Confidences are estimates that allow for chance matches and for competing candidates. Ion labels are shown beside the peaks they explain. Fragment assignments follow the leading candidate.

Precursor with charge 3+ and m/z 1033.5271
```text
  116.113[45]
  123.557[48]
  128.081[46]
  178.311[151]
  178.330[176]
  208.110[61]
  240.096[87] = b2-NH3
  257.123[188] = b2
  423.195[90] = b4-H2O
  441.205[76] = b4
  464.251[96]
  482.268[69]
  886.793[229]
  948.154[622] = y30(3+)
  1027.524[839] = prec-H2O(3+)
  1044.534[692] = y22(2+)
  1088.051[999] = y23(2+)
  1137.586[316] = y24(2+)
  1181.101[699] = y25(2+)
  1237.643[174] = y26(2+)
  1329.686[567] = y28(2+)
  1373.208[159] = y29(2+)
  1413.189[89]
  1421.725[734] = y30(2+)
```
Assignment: QQPSPSLSVSPSPTVASASSSRPSSTASLAAR (confidence 0.90)
Theoretical neutral mass: 3097.5640 Da
Precursor mass error: -1.5 ppm
Intensity explained: 86%
Bonds covered: 8 of 31
From protein: BY PROTMAP: gi|647401368|emb|CDR47556.1| RHTO0S14e05204g1_1 [Rhodosporidium toruloides] (FGENESH: predicted gene_2.713, A0A0K3C9Y5)
Organism: Rhodotorula toruloides
Neutral mass: 3097.559 Da
Stretches of unproven order: P5-S6, P11-R32

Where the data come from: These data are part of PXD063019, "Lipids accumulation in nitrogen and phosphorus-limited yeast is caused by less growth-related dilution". The study covers Yarrowia lipolytica and Rhodotorula toruloides. Recorded for this sample: strain: IFO0880; material: cells; method: label-free data-dependent acquisition, Orbitrap Fusion Lumos. Peptides were produced with trypsin as the protease. Ion dissociation was performed by HCD.